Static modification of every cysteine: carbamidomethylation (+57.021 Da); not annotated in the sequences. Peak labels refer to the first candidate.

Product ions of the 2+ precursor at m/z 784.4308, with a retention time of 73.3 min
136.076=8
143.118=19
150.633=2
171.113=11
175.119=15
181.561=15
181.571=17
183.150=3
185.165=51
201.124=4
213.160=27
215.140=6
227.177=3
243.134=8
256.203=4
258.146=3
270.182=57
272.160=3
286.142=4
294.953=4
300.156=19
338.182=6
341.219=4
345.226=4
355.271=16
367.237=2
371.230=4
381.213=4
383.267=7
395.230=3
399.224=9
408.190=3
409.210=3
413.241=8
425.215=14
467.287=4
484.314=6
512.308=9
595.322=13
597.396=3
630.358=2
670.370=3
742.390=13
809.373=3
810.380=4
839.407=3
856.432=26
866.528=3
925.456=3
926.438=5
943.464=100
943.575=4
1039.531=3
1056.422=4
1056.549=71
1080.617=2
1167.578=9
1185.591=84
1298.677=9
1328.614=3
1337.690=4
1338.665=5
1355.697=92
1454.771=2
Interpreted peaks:
ion	m/z
Y immonium	136.076
K(ac) immonium	143.118
internal GL	171.113
y1	175.119
a2	185.165
internal LS	201.124
b2	213.160
internal LE-CO	215.140
internal LE	243.134
internal K[Acetyl]S	258.146
b3	270.182
internal GLE	300.156
y2	338.182
a4	355.271
b4	383.267
internal VGLE	399.224
y3-NH3	408.190
internal GLEL	413.241
y3	425.215
a5	484.314
b5	512.308
y4	595.322
y5	742.390
y6-NH3	839.407
y6	856.432
y7-H2O	925.456
y7-NH3	926.438
y7	943.464
y8-NH3	1039.531
y8	1056.549
y9-H2O	1167.578
y9	1185.591
y10	1298.677
y11-H2O	1337.690
y11-NH3	1338.665
y11	1355.697
y12	1454.771
Proposed peptides:
#1 LVGLELSNFK[Acetyl]SYR	confident
Mods: acetylation on K10
Chemical formula: C72H114N18O21
Calculated mass: 1566.8406 Da
Precursor mass error: +4.1 ppm
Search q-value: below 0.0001
Species: Saccharomyces cerevisiae
Precursor neutral mass: 1566.847 Da

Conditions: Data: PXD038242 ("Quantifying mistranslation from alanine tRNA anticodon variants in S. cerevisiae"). The sample derives from Saccharomyces cerevisiae. Sample details: material: cells; medium: medium lacking leucine and uracil. Protease used: trypsin. Fragmentation was carried out by HCD, with Orbitrap Eclipse as the instrument.